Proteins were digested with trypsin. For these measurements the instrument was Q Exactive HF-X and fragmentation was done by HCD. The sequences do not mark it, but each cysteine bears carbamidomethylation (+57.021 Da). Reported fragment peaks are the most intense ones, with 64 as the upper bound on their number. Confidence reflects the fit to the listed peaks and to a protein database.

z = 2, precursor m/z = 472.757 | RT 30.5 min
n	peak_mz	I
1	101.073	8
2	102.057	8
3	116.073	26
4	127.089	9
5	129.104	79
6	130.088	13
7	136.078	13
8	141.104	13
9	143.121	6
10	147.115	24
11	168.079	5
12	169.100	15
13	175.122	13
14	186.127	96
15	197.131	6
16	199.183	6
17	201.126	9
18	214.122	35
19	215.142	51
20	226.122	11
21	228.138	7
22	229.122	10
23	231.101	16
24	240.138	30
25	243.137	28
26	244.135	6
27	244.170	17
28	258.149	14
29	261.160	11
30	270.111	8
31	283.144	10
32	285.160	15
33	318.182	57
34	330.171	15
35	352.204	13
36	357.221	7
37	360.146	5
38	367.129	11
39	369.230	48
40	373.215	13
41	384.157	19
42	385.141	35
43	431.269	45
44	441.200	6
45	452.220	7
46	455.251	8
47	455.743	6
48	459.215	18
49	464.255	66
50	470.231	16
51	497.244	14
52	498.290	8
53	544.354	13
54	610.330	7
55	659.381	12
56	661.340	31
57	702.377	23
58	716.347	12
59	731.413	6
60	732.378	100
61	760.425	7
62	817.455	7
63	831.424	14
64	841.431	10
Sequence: IETEVEKP (90%)
Modified residues: none
Formula: C41H69N9O16
Protein match: Phage major capsid protein (CNY62_02465, A0A291BVU1)
Observed mass: 943.499 Da
Residues the ladder does not order: T3-V5
Assignments: [(116.073, "y1"), (244.170, "y2"), (373.215, "y3"), (702.377, "y6"), (831.424, "y7"), (243.137, "b2"), (215.142, "a2"), (102.057, "imm E")]